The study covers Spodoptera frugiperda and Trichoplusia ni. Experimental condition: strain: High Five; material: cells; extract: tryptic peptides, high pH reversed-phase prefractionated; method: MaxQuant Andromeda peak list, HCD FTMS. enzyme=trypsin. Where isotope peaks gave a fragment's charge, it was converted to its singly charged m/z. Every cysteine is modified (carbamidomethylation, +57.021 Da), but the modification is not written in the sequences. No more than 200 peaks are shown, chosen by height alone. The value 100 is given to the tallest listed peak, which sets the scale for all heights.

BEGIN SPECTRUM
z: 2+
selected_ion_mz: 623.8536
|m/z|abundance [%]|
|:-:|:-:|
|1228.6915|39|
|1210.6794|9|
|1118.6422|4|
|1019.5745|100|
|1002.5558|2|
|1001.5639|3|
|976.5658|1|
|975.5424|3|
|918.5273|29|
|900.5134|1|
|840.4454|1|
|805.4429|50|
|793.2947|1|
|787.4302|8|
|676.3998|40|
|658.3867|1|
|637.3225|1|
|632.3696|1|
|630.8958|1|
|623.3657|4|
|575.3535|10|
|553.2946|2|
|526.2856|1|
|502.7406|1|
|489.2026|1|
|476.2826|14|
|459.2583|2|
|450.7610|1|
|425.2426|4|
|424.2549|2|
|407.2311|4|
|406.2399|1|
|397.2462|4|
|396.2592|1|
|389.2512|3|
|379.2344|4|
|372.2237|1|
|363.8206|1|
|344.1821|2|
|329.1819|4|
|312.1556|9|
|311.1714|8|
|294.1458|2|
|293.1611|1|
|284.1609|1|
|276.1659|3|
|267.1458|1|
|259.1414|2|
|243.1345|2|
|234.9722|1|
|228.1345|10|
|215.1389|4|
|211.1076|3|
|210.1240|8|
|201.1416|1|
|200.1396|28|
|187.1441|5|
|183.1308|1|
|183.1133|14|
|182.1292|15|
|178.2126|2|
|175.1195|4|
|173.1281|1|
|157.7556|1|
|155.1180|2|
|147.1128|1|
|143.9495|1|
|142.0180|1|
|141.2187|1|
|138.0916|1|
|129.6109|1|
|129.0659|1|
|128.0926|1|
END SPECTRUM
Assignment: QVTLETVSLTR (99%)
Theoretical neutral mass: 1245.6929 Da; Share of listed intensity explained: 75%; Bond coverage: 10 of 10; Protein: THAP domain-containing protein 4-like (LOC113492334, A0A7E5VBD4); Measured neutral mass: 1245.693 Da
Assigned peaks:
y1	175.1195
TL-CO internal	187.1441
a2	200.1396
a2 13C	201.1416
b2-H2O	210.1240
b2-NH3	211.1076
TL internal	215.1389
b2	228.1345
LE internal	243.1345
y2-NH3	259.1414
y2	276.1659
b3-H2O	311.1714
b3-NH3	312.1556
b3	329.1819
TLE internal	344.1821
y3-NH3	372.2237
y3	389.2512
b4-H2O	424.2549
b4-NH3	425.2426
y8-H2O(2+)	450.7610
y4-NH3	459.2583
y4	476.2826
b5-H2O	553.2946
y5	575.3535
y6-H2O	658.3867
y6	676.3998
y7-H2O	787.4302
y7	805.4429
b8-H2O	840.4454
y8-H2O	900.5134
y8	918.5273
y9-H2O	1001.5639
y9	1019.5745
y10	1118.6422